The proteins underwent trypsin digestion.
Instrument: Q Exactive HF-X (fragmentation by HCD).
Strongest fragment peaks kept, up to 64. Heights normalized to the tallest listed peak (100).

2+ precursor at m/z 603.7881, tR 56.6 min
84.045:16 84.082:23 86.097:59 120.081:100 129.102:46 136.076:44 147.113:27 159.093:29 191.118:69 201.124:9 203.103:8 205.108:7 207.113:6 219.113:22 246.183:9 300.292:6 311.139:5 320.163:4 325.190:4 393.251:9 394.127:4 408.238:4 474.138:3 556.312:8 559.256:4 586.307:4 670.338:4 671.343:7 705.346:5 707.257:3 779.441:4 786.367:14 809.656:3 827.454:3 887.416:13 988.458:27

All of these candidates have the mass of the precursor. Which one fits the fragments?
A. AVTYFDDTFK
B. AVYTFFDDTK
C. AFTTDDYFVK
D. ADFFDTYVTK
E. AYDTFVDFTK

Choose C, AFTTDDYFVK. Series b and y, matched ions: 1 for A, 1 for B, 10 for C, 1 for D and 1 for E.

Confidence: 99%
Marked peaks:
| m/z | ion |
|---|---|
| 84.082 | K-NH3 immonium |
| 120.081 | F immonium |
| 129.102 | y1-H2O |
| 136.076 | Y immonium |
| 147.113 | y1 |
| 191.118 | a2 |
| 203.103 | internal TT |
| 219.113 | b2 |
| 246.183 | y2 |
| 311.139 | internal YF |
| 320.163 | b3 |
| 393.251 | y3 |
| 394.127 | internal DDY |
| 556.312 | y4 |
| 671.343 | y5 |
| 786.367 | y6 |
| 887.416 | y7 |
| 988.458 | y8 |